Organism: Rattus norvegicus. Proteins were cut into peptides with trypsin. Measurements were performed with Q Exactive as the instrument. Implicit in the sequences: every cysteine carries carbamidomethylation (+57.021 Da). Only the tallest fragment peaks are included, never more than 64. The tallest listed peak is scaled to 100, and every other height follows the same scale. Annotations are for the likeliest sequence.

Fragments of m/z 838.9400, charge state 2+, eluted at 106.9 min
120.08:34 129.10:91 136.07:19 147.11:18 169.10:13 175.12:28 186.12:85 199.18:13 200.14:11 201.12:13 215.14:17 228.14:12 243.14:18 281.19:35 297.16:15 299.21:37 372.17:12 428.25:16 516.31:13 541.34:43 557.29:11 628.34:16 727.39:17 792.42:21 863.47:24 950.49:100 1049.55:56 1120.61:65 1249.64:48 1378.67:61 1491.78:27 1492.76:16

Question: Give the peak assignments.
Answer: y8+ at 950.49, b2+ at 186.12, y10+ at 1120.61, y12+ at 1378.67, y9+ at 1049.55, y11+ at 1249.64, b3+ at 299.21, b3-H2O+ at 281.19, immonium F at 120.08, y1+ at 175.12, y13+ at 1491.78, y7+ at 863.47, y6+ at 792.42, internal-IE at 243.14, b7+ at 727.39, internal-IE-CO at 215.14, b6+ at 628.34, b4+ at 428.25, y4+ at 516.31, b2-NH3+ at 169.10, internal-IEE at 372.17, b5+ at 557.29

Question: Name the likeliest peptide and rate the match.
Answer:
#1 GKIEEAVSAFEELVR (confident, 99%)

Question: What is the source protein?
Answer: Aspartate-beta-hydroxylase (Asph, A0ABK0M848), residues 349 to 363 (not unique: other genes encoding it, 1).

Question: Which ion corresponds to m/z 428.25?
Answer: Peak at m/z 428.25, assigned b4+: the first 4 residues (GKIE), charge 1+.

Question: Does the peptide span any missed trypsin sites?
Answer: The count is 1, after K2.